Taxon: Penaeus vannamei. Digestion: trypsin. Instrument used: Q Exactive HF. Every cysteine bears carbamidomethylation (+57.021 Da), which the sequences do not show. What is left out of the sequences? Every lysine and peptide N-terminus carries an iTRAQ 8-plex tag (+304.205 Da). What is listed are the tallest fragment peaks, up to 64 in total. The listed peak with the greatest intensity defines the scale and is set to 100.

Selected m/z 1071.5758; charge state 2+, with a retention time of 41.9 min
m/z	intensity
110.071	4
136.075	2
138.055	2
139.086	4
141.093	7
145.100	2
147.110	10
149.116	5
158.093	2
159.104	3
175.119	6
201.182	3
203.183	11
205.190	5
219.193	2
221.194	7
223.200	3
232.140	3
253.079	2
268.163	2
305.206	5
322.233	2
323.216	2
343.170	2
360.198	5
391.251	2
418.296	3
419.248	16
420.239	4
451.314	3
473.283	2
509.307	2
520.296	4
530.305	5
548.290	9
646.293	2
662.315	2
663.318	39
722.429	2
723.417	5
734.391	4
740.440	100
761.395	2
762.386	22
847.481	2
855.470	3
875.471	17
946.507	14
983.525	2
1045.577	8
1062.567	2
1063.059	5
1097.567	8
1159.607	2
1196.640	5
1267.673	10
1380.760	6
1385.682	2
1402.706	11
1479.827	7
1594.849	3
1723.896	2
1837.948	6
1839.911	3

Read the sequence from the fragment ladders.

With a charge of 2+, the precursor at m/z 1071.5758 amounts to 2141.137 Da as a neutral molecule.

The y-ion series, read from the C-terminus, with a start of 19.018 (water plus a proton):
y1 175.119: +156.101 = R
y2 232.140: +57.021 = G
y3 360.198: +128.058 = Q
y4 473.283: +113.085 = L/I
y5 530.305: +57.022 = G
y7 740.440: +210.135 = a gap that may be L/I + P (this step gives no order)
y8 855.470: +115.030 = D
y9 983.525: +128.055 = Q
y10 1097.567: +114.042 = N
y11 1196.640: +99.073 = V
y12 1267.673: +71.033 = A
y13 1380.760: +113.087 = L/I
y14 1479.827: +99.067 = V
y15 1594.849: +115.022 = D
y16 1723.896: +129.047 = E
From the last y ion to the whole peptide (MH+): 418.25 = N with the terminal +304.21

b ladder, starting at 1.007 for a proton, read from the N-terminus:
b1 419.248: +418.241 = N with the terminal +304.21
b2 548.290: +129.042 = E
b3 663.318: +115.028 = D
b4 762.386: +99.068 = V
b5 875.471: +113.085 = L/I
b6 946.507: +71.036 = A
b7 1045.577: +99.070 = V
b8 1159.607: +114.030 = N
b10 1402.706: +243.099 = a gap that may be D + Q, or E + N, or G + W (this step gives no order)

So far the sequence reads NEDVLAVNQD[210.135 Da]GLQGR, with masses in place of the unread parts. Any L could be I.

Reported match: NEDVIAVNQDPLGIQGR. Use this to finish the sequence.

PL accounts for the 210.135 gap (calc. 210.137).
Whole peptide: calculated 2141.138 Da, measured 2141.137.

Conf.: 0.99
Fragment annotation: y1-NH3 = 158.09, y1 = 175.12, y2 = 232.14, internal PLG = 268.16, y3-NH3 = 343.17, y3 = 360.20, b1 = 419.25, y4 = 473.28, internal PLGIQ = 509.31, a2 = 520.30, y5 = 530.31, b2 = 548.29, b3-NH3 = 646.29, b3 = 663.32, y7-NH3 = 723.42, y7 = 740.44, b4 = 762.39, a5 = 847.48, y8 = 855.47, b5 = 875.47, b6 = 946.51, y9 = 983.53, b7 = 1045.58, precursor-H2O(2+) = 1062.57, precursor-NH3(2+) = 1063.06, y10 = 1097.57, b8 = 1159.61, y11 = 1196.64, y12 = 1267.67, y13 = 1380.76, b10-NH3 = 1385.68, b10 = 1402.71, y14 = 1479.83, y15 = 1594.85, y16 = 1723.90